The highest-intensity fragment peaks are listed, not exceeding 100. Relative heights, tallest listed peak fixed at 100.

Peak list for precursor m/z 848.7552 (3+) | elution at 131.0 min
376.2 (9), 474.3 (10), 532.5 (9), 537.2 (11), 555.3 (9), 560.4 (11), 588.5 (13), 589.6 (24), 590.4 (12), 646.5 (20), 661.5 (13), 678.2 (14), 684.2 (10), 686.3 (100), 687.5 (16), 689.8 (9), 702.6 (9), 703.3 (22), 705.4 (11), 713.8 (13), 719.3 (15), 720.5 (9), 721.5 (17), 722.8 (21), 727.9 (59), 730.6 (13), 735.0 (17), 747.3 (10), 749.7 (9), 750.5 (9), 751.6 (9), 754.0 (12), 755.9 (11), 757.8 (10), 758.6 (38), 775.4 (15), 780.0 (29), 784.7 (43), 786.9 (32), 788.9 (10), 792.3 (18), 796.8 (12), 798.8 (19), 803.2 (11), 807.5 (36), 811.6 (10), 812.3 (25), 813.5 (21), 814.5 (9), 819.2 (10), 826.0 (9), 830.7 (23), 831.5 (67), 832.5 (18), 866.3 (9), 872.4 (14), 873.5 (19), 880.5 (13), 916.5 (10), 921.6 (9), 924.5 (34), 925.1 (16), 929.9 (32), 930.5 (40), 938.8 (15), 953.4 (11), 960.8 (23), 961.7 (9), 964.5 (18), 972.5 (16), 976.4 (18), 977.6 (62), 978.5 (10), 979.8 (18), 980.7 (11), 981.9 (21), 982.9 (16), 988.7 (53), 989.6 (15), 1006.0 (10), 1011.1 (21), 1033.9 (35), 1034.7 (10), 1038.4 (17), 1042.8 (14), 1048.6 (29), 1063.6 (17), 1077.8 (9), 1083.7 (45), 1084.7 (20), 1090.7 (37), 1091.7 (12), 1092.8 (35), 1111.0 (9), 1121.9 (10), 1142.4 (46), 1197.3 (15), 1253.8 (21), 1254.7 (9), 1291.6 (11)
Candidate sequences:
  SGSKDFQDVVDLYIQYPDIVDK: firm, 99%
Modified residues: none; Formula: C115H174N26O39; Theoretical neutral mass: 2543.2431 Da; Precursor mass error: +0.2 ppm; Bond coverage: 10 of 21; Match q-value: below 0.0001; Source protein: Ribulose-5-phosphate reductase (tarJ, A0A0H3K5U9); Protein's organism: Staphylococcus aureus; Order not shown by the fragments: S1-V9, Q15-Y16, P17-D18, D21-K22
Peaks accounted for: 474.3 is y4, 532.5 is b10^2+, 646.5 is b12^2+, 684.2 is y11^2+, 686.3 is y6, 687.5 is y6 isotope, 727.9 is b13^2+, 784.7 is b14^2+, 929.9 is b16^2+, 964.5 is b9, 977.6 is y8, 1063.6 is b10, 1083.7 is b19-H2O^2+, 1090.7 is y9, 1091.7 is y9 isotope, 1092.8 is b19^2+, 1142.4 is b20^2+, 1253.8 is y10, 1254.7 is y10 isotope, 1291.6 is b12

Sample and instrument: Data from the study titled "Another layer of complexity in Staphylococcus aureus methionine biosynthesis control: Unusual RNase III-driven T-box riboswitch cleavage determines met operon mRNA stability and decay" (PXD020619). Origin (species): Staphylococcus aureus subsp. aureus str. Newman. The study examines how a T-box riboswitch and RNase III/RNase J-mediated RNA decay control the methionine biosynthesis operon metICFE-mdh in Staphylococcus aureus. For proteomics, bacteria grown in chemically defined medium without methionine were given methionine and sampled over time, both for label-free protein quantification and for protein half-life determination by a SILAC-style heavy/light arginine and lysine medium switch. Recorded for this sample: strain: Newman; material: cells; medium: chemically defined medium without methionine; treatment: methionine addition after methionine deprivation; dose: 10 mM methionine; time: 240 min after methionine addition; method: Orbitrap Elite, label-free. Protein cleavage by trypsin. Precursor fragmentation: CID. MS2 resolution: low (0.5 m/z tolerance).